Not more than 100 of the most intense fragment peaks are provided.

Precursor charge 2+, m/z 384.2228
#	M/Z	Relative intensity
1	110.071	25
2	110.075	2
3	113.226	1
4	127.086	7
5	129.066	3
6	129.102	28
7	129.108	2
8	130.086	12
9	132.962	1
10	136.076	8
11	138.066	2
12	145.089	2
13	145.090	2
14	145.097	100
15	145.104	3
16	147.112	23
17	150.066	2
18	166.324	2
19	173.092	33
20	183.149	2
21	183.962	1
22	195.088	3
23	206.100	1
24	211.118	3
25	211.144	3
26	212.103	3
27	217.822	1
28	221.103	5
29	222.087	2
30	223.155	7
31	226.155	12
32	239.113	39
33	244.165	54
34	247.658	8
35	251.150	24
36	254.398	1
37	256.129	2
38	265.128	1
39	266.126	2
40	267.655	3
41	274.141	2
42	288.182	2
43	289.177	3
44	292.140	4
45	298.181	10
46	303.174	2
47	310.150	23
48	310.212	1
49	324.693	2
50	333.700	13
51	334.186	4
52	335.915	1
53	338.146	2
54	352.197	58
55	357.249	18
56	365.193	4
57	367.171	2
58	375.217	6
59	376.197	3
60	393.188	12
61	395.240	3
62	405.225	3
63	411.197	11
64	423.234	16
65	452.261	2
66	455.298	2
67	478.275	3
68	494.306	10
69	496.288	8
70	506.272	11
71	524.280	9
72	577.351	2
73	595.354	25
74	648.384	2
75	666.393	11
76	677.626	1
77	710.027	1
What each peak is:
* 110.071 = imm(H)
* 129.102 = y1-H2O
* 130.086 = y1-NH3
* 145.097 = a2
* 147.112 = y1
* 173.092 = b2
* 183.149 = internal-LP-CO
* 206.100 = b4++
* 211.118 = internal-TH-CO
* 211.144 = internal-LP
* 221.103 = internal-TH-H2O
* 223.155 = internal-HL-CO
* 226.155 = y2-H2O
* 239.113 = internal-TH
* 244.165 = y2
* 247.658 = y4++
* 251.150 = internal-HL
* 256.129 = b3-H2O
* 274.141 = b3
* 289.177 = y5-H2O++
* 292.140 = internal-ATH-H2O
* 298.181 = y5++
* 310.150 = internal-ATH
* 324.693 = y6-H2O++
* 333.700 = y6++
* 334.186 = internal-THL-H2O
* 352.197 = internal-THL
* 357.249 = y3
* 375.217 = precursor-H2O++
* 393.188 = b4-H2O
* 411.197 = b4
* 423.234 = internal-ATHL
* 494.306 = y4
* 496.288 = a5
* 506.272 = b5-H2O
* 524.280 = b5
* 595.354 = y5
* 648.384 = y6-H2O
* 666.393 = y6
Rank 1: TATHLPK
P(correct): 99%
PTMs: none | Matched intensity: 88% | Bonds covered: 6 of 6 | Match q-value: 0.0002 | Neutral mass: 766.431 Da

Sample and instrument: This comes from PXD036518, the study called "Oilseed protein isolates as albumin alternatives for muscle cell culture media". The sample: organism: Brassica napus; material: rapeseed protein isolate; extract: alkaline extraction, acid precipitation, soluble at pH 7.2, ultrafiltration 3 kDa. The digestion used trypsin. Tandem mass spectra were obtained on Orbitrap Exploris 480 by means of HCD fragmentation.